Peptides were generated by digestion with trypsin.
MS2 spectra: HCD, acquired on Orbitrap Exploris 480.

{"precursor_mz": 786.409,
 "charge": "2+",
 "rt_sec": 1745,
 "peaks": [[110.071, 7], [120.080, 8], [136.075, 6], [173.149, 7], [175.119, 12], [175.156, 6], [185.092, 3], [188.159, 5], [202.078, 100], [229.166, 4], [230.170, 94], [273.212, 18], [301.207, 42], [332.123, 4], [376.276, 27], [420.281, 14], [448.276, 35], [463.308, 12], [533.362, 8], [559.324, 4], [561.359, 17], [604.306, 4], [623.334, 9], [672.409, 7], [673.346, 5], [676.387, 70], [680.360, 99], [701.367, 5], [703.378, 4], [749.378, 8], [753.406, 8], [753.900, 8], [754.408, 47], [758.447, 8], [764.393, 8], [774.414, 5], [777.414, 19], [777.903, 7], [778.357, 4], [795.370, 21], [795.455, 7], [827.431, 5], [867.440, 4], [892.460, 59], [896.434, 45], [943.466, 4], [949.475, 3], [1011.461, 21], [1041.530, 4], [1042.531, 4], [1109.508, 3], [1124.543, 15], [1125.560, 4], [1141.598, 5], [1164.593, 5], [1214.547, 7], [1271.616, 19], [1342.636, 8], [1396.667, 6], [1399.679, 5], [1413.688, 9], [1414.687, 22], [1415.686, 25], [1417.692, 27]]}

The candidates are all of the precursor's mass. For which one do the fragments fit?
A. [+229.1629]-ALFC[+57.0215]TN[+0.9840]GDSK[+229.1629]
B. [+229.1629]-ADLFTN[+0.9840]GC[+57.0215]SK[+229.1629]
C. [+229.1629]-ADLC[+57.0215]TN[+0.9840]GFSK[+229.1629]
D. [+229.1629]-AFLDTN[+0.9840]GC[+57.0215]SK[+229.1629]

Choice D, [+229.1629]-AFLDTN[+0.9840]GC[+57.0215]SK[+229.1629]. b and y ions matched in the spectrum: 7 for A, 11 for B, 5 for C and 15 for D.

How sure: 99%
Peak assignments: 680.360 is y4, 230.170 is whole tag, 676.387 is b4, 892.460 is b6, 896.434 is y6, 301.207 is b1, 448.276 is b2, 376.276 is y1, 1011.461 is y7, 1271.616 is y9, 273.212 is a1, 561.359 is b3, 1124.543 is y8, 420.281 is a2, 463.308 is y2, 623.334 is y3, 120.080 is Imm-F, 533.362 is a3, 777.903 is parent-17^2, 778.357 is y5-17, 1109.508 is b8, 949.475 is b7